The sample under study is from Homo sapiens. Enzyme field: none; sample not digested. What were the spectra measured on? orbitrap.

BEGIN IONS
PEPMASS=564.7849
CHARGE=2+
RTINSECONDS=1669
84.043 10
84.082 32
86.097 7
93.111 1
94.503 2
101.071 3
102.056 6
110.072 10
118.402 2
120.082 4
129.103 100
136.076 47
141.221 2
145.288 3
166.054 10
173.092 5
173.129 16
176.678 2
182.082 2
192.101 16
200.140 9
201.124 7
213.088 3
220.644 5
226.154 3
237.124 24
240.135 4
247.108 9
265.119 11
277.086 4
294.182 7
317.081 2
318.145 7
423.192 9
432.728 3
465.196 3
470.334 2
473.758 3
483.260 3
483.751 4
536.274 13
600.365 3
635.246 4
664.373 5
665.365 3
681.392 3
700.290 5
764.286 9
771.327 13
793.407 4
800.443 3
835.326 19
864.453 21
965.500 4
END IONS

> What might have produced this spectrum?
YTAEKLKEM(ox)
Estimated confidence: almost certain

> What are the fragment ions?
84.043 = E-H2O immonium; 84.082 = K-NH3 immonium; 86.097 = L/I immonium; 102.056 = E immonium; 136.076 = Y immonium; 166.054 = y1; 237.124 = a2; 247.108 = b2-H2O; 265.119 = b2; 277.086 = y2-H2O; 318.145 = b3-H2O; 423.192 = y3; 432.728 = y7++; 465.196 = b4; 483.260 = y8++; 536.274 = y4; 664.373 = y5; 793.407 = y6; 864.453 = y7; 965.500 = y8